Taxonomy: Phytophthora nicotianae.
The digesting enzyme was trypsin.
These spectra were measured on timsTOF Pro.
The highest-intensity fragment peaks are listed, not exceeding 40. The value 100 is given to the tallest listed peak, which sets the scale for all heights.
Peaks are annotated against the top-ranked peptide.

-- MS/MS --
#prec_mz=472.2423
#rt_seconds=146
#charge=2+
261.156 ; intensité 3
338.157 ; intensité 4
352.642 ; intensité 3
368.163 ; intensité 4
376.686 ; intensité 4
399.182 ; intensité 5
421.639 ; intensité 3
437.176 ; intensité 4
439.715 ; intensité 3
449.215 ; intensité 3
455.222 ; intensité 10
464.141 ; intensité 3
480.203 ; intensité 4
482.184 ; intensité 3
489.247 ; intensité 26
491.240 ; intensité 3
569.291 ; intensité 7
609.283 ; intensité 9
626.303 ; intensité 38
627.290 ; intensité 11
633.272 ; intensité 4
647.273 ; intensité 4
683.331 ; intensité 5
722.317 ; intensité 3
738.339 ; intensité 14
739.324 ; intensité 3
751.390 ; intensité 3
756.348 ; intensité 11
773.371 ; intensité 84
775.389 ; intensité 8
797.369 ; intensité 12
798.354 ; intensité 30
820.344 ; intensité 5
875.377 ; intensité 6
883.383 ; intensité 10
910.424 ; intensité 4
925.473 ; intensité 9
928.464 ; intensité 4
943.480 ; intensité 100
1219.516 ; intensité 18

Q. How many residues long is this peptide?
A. 8 residues long.

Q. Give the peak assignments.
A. 261.156 y2 | 399.182 b7++ | 489.247 y4 | 569.291 b5 | 609.283 y5-NH3 | 626.303 y5 | 683.331 b6 | 756.348 y6-NH3 | 773.371 y6 | 797.369 b7 | 943.480 precursor

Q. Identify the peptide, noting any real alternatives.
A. GIFHNNNK, 0.99

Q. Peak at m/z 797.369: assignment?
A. m/z 797.369 is labelled b7, which refers to the first 7 residues (GIFHNNN), charge 1+.

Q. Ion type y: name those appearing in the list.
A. y2, y4, y5 and y6.

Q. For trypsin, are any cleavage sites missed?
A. None present.

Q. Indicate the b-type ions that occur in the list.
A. b5, b6 and b7.